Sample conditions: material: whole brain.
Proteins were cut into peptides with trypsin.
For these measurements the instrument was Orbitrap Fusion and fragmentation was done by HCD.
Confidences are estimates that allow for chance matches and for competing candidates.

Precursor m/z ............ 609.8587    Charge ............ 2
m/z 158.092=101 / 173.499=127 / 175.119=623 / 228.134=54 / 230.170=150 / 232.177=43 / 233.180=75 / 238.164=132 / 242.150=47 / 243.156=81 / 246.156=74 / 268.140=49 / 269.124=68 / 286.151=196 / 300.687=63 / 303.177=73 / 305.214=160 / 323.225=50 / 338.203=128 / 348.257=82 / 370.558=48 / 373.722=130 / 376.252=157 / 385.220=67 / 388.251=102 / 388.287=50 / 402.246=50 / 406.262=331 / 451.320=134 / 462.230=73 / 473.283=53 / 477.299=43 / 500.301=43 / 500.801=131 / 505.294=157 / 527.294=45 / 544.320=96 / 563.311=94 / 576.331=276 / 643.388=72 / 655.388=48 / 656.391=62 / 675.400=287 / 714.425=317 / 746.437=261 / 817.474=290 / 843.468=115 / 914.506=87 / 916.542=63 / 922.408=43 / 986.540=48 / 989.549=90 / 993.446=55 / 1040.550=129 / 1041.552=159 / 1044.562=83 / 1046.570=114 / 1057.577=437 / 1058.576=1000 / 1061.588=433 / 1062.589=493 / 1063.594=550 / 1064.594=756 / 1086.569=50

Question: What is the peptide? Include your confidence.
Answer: [TMTpro]-AEAVAAVQR (99%)

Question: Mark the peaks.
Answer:
  158.09 y1-NH3
  175.12 y1
  242.15 internal AVA
  286.15 y2-NH3
  303.18 y2
  305.21 tag ion
  348.26 a1
  376.25 b1
  385.22 y3-NH3
  402.25 y3
  473.28 y4
  477.30 a2
  505.29 b2
  527.29 y5-NH3
  544.32 y5
  576.33 b3
  643.39 y6
  675.40 b4
  714.43 y7
  746.44 b5
  817.47 b6
  843.47 y8
  916.54 b7

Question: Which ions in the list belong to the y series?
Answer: y1, y2, y3, y4, y5, y6, y7 and y8.

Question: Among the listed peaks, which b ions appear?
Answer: b1, b2, b3, b4, b5, b6 and b7.

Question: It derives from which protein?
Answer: Rab GTPase-binding effector protein 2 (Rabep2, Q62835), residues 56 to 64.

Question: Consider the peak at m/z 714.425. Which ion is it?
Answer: mz=714.425; ion=y7; description=the last 7 residues (AVAAVQR), charge 1+